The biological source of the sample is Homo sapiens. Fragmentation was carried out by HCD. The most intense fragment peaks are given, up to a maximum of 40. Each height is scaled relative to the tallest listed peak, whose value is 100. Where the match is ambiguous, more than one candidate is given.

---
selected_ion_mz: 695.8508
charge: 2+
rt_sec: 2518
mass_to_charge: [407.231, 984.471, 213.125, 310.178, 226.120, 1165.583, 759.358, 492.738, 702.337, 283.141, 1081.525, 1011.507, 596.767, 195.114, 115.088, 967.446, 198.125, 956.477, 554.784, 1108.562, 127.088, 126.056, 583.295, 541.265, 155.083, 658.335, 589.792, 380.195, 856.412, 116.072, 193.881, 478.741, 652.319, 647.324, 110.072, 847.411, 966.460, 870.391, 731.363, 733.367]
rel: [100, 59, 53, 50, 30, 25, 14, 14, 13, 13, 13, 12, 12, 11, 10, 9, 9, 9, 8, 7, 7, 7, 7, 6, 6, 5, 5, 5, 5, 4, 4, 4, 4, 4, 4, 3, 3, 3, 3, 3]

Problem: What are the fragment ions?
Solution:
y1	116.07
y2	213.13
y3	310.18
y4	407.23
y7	658.34
y10	1011.51
y11	1108.56
y11²⁺	554.78
y12	1165.58
y12²⁺	583.30
y13²⁺	647.32
b2	226.12
b3	283.14
b4	380.20
b7	733.37
b9	847.41
b10	984.47
b10²⁺	492.74
b11	1081.53
b11²⁺	541.27
b12²⁺	589.79
y2-H2O	195.11
b10-H2O	966.46
b10-NH3	967.45
a2	198.13
a10	956.48
int GP-CO	127.09
int GP	155.08
H immonium	110.07

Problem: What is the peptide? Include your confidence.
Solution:
- PQGPPQQGGHPPPP	99%

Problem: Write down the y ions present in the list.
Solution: y1, y2, y3, y4, y7, y10, y11, y12 and y13.